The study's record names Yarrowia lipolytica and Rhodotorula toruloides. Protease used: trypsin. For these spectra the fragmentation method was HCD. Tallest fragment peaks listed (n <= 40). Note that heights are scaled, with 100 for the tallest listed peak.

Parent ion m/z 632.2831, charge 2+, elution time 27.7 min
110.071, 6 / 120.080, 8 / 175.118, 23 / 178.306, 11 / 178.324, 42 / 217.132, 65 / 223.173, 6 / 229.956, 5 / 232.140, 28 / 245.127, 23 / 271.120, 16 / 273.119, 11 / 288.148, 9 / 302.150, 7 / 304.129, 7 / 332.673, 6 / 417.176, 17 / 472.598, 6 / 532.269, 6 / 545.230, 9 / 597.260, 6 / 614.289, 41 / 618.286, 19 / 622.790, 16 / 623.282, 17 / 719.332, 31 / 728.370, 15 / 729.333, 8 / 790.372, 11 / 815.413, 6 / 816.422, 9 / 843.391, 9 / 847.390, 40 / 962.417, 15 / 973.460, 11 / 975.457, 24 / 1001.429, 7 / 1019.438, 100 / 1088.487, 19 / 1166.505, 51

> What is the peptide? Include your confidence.
PFGDGATAEADGR
Estimated confidence: confident, 99%

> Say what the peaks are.
y11	1019.438
a2	217.132
y12	1166.505
y9	847.390
y7	719.332
y2	232.140
y1	175.118
b2	245.127
y6	618.286
precursor-18^2	623.282
b4	417.176
y10	962.417
y8	790.372
b6	545.230
Imm-F	120.080
b3	302.150
y11-18	1001.429

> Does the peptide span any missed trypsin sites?
None.

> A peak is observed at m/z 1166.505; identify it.
The peak at m/z 1166.505 comes from y12, that is, the last 12 residues (FGDGATAEADGR), charge 1+.

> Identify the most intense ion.
m/z: 1019.438 | Ion: y11 | Description: the last 11 residues (GDGATAEADGR), charge 1+

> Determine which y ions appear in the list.
y1, y2, y6, y7, y8, y9, y10, y11 and y12.